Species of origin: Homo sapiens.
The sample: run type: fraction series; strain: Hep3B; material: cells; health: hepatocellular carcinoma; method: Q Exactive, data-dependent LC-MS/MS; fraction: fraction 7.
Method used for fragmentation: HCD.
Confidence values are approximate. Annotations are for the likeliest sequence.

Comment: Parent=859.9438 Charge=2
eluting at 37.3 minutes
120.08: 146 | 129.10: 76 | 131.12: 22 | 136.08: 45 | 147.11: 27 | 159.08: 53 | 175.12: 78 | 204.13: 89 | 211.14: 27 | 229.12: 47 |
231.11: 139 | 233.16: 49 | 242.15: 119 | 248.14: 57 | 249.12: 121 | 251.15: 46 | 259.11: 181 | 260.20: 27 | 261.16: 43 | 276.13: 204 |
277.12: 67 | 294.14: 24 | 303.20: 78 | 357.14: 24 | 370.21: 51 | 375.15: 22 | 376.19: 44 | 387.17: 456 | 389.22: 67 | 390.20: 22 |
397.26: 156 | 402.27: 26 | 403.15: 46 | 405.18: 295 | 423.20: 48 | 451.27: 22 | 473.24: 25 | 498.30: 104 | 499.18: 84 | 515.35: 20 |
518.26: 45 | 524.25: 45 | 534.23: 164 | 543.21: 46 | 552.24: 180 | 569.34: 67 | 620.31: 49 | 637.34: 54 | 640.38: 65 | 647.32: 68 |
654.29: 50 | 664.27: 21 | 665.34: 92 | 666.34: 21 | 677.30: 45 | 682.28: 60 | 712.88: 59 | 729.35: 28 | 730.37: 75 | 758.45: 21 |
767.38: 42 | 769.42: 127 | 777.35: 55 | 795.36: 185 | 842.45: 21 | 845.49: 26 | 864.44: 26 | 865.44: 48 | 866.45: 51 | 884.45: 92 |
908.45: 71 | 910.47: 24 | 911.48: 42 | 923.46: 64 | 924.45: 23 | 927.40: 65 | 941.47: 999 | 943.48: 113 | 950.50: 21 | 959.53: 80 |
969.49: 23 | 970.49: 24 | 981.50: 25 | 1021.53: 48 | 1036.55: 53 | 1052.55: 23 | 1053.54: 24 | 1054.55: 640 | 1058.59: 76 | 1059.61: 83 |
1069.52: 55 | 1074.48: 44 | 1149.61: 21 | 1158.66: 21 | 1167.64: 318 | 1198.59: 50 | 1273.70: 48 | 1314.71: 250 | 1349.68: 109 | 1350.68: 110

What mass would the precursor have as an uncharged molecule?
1717.873 Da, i.e. (m/z − 1.00728) × 2.

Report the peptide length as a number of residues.
Length: 15 residues.

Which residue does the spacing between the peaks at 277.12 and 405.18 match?
The match is glutamine (Q): gap 128.06, residue mass 128.06.

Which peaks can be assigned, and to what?
147.11 (y1), 260.20 (y2), 397.26 (y3), 498.30 (y4), 569.34 (y5), 640.38 (y6), 769.42 (y7), 884.45 (y8), 941.47 (y9), 1054.55 (y10), 1167.64 (y11), 1314.71 (y12), 277.12 (b2), 405.18 (b3), 552.24 (b4), 129.10 (y1-H2O), 923.46 (y9-H2O), 1036.55 (y10-H2O), 712.88 (y13-H2O^2), 259.11 (b2-H2O), 387.17 (b3-H2O), 534.23 (b4-H2O), 647.32 (b5-H2O), 249.12 (a2), 524.25 (a4), 233.16 (internal FL-CO), 248.14 (internal FQ-CO), 251.15 (internal HL), 261.16 (internal FL), 276.13 (internal FQ), 389.22 (internal QFL), 423.20 (internal FQF), 120.08 (imm(F))

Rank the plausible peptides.
  EFQFLIGDEAATHLK (confidence 0.99)